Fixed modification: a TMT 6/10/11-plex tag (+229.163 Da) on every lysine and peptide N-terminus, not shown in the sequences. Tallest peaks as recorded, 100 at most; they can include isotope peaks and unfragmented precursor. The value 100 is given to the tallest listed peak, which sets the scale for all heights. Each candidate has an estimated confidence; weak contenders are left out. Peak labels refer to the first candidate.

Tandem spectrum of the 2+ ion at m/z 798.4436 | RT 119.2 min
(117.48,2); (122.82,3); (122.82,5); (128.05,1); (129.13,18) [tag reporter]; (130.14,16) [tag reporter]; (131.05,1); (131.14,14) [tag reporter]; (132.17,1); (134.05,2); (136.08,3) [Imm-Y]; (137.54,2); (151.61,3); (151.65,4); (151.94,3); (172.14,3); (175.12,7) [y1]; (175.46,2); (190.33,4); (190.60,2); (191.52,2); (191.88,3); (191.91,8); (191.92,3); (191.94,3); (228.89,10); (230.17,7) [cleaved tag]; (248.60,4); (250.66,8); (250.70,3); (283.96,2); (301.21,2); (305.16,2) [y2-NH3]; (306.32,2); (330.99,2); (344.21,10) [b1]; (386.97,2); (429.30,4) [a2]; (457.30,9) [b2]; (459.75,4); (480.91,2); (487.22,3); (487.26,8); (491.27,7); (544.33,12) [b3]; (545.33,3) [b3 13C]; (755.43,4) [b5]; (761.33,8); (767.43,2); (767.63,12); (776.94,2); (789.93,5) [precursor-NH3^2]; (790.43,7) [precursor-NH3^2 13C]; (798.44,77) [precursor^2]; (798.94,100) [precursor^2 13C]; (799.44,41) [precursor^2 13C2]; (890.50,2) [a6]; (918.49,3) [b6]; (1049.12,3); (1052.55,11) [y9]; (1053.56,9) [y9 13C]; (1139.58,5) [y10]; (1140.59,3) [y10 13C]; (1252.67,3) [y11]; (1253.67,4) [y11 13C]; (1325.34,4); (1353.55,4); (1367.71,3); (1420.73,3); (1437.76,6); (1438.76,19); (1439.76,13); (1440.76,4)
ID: NLSPNYAATLFR (firm, 99%)
Mods: only the fixed ones | Monoisotopic mass: 1594.8670 Da | Mass error: +3.5 ppm | Bonds covered: 6 of 11 | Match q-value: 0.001 | Precursor neutral mass: 1594.873 Da | Stretches of unproven order: P4-N5, A7-F11

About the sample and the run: The analysed material came from Lacticaseibacillus rhamnosus. The study compares the proteomes of naturally secreted extracellular vesicles (EVs) and artificially generated cell-derived vesicles (CDVs) from a water kefir isolate of Lactobacillus rhamnosus. The vesicle types were also compared in antioxidant and anti-inflammatory cell assays. Six samples were TMT 6-plex labelled and pooled into one LC-MS/MS run. Sample details: strain: BS-Pro-8 (KCTC 15876BP); material: bacterial vesicles (extracellular vesicles and cell-derived vesicles, pooled); method: TMT 6-plex, nano-LC C18, Orbitrap Exploris 480; tmt channels: extracellular vesicles and cell-derived vesicles. The sample was digested using trypsin. The fragmentation method was HCD.